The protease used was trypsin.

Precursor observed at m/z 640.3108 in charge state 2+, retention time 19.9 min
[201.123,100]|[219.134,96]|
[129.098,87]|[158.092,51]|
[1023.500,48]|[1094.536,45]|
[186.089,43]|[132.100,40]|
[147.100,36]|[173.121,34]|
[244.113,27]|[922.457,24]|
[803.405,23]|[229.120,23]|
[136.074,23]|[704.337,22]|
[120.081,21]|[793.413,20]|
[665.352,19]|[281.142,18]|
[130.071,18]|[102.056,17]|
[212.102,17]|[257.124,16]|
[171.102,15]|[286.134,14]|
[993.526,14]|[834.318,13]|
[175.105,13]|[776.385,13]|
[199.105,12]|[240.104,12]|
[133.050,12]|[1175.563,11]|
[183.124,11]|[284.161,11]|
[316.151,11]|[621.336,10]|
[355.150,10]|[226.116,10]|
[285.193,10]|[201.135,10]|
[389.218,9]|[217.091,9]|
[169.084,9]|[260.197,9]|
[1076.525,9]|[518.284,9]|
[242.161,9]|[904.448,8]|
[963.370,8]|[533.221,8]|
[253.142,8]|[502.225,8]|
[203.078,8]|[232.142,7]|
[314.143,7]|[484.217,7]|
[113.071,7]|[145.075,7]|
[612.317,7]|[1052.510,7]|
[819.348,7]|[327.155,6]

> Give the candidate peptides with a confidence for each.
NAATEQFEELK
Match confidence: 99%

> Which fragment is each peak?
102.056: immonium E
120.081: immonium F
158.092: a2
186.089: b2
257.124: b3
260.197: y2
518.284: y4
665.352: y5
776.385: y6-NH3
793.413: y6
904.448: y7-H2O
922.457: y7
1023.500: y8
1076.525: y9-H2O
1094.536: y9

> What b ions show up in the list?
b2 and b3.

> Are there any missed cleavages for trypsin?
None were missed.

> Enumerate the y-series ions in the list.
y2, y4, y5, y6, y7, y8 and y9.